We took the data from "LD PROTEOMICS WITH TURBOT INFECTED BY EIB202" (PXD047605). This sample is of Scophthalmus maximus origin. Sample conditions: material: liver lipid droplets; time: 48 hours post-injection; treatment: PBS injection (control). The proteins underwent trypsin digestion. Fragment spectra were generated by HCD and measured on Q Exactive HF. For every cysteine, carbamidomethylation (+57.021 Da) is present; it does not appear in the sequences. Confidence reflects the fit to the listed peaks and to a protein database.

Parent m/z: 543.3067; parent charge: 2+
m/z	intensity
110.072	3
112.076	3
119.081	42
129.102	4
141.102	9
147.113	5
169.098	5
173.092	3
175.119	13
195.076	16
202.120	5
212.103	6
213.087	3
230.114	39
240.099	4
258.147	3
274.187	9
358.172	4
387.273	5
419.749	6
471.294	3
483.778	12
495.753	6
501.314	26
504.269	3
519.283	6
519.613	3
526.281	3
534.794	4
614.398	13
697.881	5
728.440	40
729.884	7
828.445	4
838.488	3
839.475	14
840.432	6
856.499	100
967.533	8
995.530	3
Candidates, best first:
  TQQNINIVR 99%
PTMs: none
Elemental formula: C45H80N16O15
Monoisotopic mass: 1084.5989 Da
Error: -0.1 ppm
Backbone bonds with an ion: 7 of 8
Neutral mass: 1084.599 Da
Fragment annotation: [(175.119, "y1"), (202.120, "a2"), (212.103, "b2-H2O"), (213.087, "b2-NH3"), (230.114, "b2"), (274.187, "y2"), (358.172, "b3"), (387.273, "y3"), (501.314, "y4"), (534.794, "precursor-NH3 2+"), (614.398, "y5"), (728.440, "y6"), (839.475, "y7-NH3"), (856.499, "y7"), (967.533, "y8-NH3")]